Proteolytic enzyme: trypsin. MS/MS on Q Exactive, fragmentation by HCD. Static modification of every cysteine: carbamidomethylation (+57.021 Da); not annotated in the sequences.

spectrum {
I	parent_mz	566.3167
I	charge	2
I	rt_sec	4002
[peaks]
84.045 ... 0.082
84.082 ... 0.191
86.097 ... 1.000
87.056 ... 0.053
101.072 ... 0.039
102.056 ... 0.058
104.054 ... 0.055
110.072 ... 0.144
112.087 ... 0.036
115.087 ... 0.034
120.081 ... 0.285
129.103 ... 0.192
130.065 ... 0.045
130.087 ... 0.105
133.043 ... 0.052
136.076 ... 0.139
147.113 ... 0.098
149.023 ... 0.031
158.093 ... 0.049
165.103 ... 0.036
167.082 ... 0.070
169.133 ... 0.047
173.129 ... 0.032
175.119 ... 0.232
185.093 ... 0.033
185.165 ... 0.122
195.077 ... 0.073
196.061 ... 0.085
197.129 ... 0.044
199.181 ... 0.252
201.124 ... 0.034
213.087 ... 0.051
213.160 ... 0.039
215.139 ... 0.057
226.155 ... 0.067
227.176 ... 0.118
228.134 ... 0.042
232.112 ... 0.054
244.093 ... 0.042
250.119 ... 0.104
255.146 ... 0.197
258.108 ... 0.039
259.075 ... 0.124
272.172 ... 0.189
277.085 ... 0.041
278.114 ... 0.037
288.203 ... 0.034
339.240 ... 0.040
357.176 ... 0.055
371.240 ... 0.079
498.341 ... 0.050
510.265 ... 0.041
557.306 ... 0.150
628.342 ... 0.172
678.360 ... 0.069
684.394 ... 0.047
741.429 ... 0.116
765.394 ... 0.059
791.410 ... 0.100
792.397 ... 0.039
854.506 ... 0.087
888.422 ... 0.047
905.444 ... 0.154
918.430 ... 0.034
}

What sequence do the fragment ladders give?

At charge 2+, a precursor m/z of 566.3167 gives a neutral mass of 1130.619 Da.

The y series is read from the C-terminus and starts from water plus a proton (19.018):
y1 175.119: +156.101 = R
y2 272.172: +97.053 = P
y3 371.240: +99.068 = V
y? 557.306: +186.066 = a mass that would fit W, or A + D, or E + G
y? 628.342: +71.036 = A
y? 791.410: +163.068 = Y
y? 905.444: +114.034 = N
Interval from the last y ion to the full peptide (MH+): 226.18 = maybe L/I + L/I

From these steps alone: [226.18 Da]NYA[186.066 Da]VPR.

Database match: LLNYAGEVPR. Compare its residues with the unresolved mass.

226.18 Da is LL, whose residues add up to 226.168.
186.066 Da is GE, whose residues add up to 186.064.
Its calculated mass is 1130.608 Da, and the precursor gives 1130.619.

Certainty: 99%
Identified fragments:
84.045  imm(E-H2O)
86.097  imm(L/I)
87.056  imm(N)
102.056  imm(E)
112.087  imm(R-NH3)
136.076  imm(Y)
158.093  y1-NH3
169.133  internal-VP-CO
175.119  y1
197.129  internal-VP
199.181  a2
227.176  b2
228.134  internal-LN
250.119  internal-NY-CO
255.146  y2-NH3
258.108  internal-AGE
272.172  y2
278.114  internal-NY
357.176  internal-AGEV
371.240  y3
557.306  y5
628.342  y6
791.410  y7
888.422  y8-NH3
905.444  y8